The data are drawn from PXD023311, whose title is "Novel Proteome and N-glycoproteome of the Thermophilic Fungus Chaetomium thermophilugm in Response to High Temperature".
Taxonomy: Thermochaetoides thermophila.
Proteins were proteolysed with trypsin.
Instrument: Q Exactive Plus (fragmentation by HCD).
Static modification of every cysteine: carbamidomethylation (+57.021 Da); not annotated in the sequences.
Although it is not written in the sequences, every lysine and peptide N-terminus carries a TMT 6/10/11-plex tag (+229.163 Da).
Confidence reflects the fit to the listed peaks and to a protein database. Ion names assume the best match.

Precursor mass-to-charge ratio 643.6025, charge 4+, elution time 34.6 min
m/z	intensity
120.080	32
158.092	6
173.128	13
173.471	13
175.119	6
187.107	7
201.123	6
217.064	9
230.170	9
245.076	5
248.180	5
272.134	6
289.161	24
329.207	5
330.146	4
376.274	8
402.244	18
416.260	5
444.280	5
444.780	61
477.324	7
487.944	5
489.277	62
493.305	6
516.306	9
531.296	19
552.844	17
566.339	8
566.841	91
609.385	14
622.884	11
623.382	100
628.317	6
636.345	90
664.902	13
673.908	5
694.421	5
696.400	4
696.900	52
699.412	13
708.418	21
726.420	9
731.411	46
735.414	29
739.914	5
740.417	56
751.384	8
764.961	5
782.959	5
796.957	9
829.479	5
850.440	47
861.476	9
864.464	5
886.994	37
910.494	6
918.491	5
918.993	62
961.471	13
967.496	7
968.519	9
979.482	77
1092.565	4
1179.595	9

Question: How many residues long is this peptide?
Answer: Residues: 19.

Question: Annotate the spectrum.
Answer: 175.12 (y1 +R) | 289.16 (y3 +GG) | 402.24 (y4 +I) | 489.28 (y5 +S) | 636.35 (y6 +F) | 735.41 (y7 +V) | 850.44 (y8 +D) | 979.48 (y9 +E) | 1092.57 (y10 +I) | 1179.60 (y11 +S) | 531.30 (b3 +SVD) | 444.78 (b4(2+) +K) | 493.31 (b5(2+) +P) | 566.84 (b6(2+) +F) | 623.38 (b7(2+) +L) | 696.90 (b8(2+) +M(ox)) | 740.42 (b9(2+) +S) | 796.96 (b10(2+) +I) | 861.48 (b11(2+) +E) | 918.99 (b12(2+) +D) | 968.52 (b13(2+) +V) | 158.09 (y1-NH3) | 272.13 (y3-NH3) | 961.47 (y9-H2O) | 731.41 (b9-H2O(2+)) | 173.13 (internal-SI-CO) | 201.12 (internal-SI) | 245.08 (internal-ED) | 120.08 (imm. F) | 230.17 (tag ion)

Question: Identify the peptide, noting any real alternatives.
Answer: SVDKPFLM(ox)SIEDVFSIGGR
Probability: 99%